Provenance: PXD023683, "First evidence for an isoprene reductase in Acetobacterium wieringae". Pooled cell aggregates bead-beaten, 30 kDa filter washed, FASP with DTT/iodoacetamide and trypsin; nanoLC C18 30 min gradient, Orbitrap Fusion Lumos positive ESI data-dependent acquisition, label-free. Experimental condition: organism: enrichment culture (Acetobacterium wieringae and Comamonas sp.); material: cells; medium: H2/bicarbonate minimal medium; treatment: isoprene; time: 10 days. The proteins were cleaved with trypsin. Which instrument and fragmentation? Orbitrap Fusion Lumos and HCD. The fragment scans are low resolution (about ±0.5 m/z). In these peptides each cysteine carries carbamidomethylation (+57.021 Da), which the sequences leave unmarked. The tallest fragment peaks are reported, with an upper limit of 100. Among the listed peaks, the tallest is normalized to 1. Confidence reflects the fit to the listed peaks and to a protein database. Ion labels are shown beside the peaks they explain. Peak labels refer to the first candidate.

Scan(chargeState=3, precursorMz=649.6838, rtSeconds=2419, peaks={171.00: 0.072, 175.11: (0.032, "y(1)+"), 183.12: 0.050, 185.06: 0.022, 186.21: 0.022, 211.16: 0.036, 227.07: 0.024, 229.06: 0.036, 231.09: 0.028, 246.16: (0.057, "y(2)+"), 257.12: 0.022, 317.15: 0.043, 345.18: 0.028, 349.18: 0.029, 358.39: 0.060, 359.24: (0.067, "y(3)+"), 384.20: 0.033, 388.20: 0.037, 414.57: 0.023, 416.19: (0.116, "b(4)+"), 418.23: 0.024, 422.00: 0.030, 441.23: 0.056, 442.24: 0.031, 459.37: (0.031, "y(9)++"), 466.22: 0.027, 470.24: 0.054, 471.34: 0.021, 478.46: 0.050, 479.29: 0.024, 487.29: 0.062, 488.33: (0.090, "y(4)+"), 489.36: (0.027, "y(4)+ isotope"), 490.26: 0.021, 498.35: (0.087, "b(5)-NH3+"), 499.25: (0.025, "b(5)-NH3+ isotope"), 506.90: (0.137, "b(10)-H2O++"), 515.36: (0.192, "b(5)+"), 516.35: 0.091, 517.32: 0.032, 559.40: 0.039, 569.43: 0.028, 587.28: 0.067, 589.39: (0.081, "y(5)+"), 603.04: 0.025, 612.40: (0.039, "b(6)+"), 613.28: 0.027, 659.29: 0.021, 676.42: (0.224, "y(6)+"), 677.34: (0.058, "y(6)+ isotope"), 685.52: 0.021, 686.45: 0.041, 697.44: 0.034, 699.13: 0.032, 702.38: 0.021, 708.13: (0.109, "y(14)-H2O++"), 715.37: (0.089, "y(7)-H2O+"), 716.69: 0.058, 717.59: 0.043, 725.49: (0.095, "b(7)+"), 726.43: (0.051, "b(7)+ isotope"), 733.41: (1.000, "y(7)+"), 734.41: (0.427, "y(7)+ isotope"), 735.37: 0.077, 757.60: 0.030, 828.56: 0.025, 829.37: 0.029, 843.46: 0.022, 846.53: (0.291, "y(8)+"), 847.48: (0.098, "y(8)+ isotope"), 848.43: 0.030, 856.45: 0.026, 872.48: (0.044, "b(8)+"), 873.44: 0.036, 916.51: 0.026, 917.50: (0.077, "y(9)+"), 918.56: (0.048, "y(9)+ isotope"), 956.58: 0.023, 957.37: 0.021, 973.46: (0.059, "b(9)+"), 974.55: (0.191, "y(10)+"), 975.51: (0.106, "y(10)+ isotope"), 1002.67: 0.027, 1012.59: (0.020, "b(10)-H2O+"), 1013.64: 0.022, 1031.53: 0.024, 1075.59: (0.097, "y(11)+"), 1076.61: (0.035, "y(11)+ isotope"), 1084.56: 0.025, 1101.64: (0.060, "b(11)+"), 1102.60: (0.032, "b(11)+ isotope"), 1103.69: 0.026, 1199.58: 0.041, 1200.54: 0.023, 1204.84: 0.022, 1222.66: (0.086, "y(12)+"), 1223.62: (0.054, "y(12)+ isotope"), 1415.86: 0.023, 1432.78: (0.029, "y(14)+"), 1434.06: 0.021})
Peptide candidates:
* VAMNVPIFTGALGSTEIAR	99%
Elemental formula: C86H143N23O26S | Calculated mass: 1946.0295 Da | Precursor mass error: +0.0 ppm | Matched intensity: 67% | Cleavages seen: 15 of 18 | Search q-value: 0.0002 | Observed mass: 1946.030 Da